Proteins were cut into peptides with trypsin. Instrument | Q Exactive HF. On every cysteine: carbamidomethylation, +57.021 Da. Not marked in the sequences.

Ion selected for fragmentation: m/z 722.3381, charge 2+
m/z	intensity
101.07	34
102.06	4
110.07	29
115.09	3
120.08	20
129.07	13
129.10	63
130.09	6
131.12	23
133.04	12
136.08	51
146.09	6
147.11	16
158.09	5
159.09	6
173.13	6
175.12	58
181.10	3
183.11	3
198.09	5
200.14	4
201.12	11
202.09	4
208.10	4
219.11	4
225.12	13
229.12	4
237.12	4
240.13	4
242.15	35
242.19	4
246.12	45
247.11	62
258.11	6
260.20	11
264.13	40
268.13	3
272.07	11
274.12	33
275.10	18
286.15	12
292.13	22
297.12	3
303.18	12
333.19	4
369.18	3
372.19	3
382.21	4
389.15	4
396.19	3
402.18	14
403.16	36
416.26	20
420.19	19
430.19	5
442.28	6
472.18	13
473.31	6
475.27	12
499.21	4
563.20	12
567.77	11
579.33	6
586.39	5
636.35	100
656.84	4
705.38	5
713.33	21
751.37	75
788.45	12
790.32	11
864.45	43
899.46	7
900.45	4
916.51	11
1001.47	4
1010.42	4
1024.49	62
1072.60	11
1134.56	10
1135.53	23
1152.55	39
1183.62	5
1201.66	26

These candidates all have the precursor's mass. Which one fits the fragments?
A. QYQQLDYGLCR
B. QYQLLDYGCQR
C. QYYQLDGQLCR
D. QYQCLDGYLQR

D
Count of matched b and y ions: 5 for A, 6 for B, 3 for C and 11 for D.

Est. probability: 0.99
Assigned peaks: 175.12 y1, 303.18 y2, 416.26 y3, 579.33 y4, 636.35 y5, 751.37 y6, 864.45 y7, 1024.49 y8, 1152.55 y9, 292.13 b2, 420.19 b3, 158.09 y1-NH3, 286.15 y2-NH3, 1135.53 y9-NH3, 567.77 y9-H2O(2+), 274.12 b2-H2O, 275.10 b2-NH3, 402.18 b3-H2O, 403.16 b3-NH3, 563.20 b4-NH3, 790.32 b6-H2O, 101.07 a1, 264.13 a2, 713.33 prec-H2O(2+), 201.12 int LD-CO, 229.12 int LD, 242.15 int LQ, 389.15 int CLD, 133.04 immonium C(cam), 136.08 immonium Y